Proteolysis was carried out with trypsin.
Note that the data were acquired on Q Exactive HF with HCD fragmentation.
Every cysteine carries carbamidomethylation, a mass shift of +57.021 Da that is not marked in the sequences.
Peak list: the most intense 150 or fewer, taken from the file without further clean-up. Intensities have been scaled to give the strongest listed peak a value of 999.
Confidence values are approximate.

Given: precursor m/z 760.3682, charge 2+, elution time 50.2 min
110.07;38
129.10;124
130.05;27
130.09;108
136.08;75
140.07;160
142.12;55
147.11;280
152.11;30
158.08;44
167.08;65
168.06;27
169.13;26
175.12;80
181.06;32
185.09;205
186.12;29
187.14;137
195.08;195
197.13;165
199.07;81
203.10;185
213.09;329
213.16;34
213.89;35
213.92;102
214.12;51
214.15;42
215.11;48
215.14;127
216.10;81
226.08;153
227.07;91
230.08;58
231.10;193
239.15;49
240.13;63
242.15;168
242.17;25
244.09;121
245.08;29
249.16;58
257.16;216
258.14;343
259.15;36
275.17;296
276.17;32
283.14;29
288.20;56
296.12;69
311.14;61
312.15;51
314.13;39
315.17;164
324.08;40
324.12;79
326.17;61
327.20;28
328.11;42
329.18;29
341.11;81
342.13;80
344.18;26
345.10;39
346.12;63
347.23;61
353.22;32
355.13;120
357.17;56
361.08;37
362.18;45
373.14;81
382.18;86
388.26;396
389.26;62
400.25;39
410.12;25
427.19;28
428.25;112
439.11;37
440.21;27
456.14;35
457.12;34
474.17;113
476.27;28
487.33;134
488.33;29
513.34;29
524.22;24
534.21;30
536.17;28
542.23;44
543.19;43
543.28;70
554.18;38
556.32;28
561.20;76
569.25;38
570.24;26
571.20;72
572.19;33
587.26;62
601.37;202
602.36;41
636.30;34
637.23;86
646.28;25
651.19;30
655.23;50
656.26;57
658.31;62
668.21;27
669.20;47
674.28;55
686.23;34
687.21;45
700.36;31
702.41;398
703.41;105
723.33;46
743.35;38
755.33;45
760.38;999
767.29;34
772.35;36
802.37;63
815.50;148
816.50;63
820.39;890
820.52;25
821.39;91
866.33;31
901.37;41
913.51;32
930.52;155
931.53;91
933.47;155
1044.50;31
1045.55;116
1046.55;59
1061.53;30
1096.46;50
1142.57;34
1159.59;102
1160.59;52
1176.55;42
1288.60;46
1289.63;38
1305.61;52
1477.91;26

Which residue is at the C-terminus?
The residue is lysine (K).

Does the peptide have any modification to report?
Nope.

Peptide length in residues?
It has 13 residues.

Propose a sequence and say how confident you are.
LTEDQLPSCESLK
How sure: 99%

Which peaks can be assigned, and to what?
m/z 129.10: y1-H2O
m/z 130.09: y1-NH3
m/z 147.11: y1
m/z 187.14: a2
m/z 197.13: b2-H2O
m/z 215.14: b2
m/z 326.17: b3-H2O
m/z 328.11: internal TED-H2O
m/z 344.18: b3
m/z 346.12: internal TED
m/z 347.23: y3
m/z 355.13: internal EDQ-H2O
m/z 357.17: internal DQL
m/z 373.14: internal EDQ
m/z 476.27: y4
m/z 561.20: internal PSCES
m/z 569.25: b5-H2O
m/z 570.24: b5-NH3
m/z 587.26: b5
m/z 636.30: y5
m/z 674.28: internal PSCESL
m/z 700.36: b6
m/z 723.33: y6
m/z 802.37: y7-H2O
m/z 820.39: y7
m/z 821.39: y7 M+1
m/z 933.47: y8
m/z 1044.50: y9-NH3
m/z 1061.53: y9
m/z 1176.55: y10
m/z 1305.61: y11
Looks chimeric with: ETENDDLTNVIQK (2+, m/z 759.87): b2 231.10, y2 275.17, y3 388.26, y4 487.33, y5 601.37, y6 702.41, y7 815.50, y8 930.52, y9 1045.55, y10 1159.59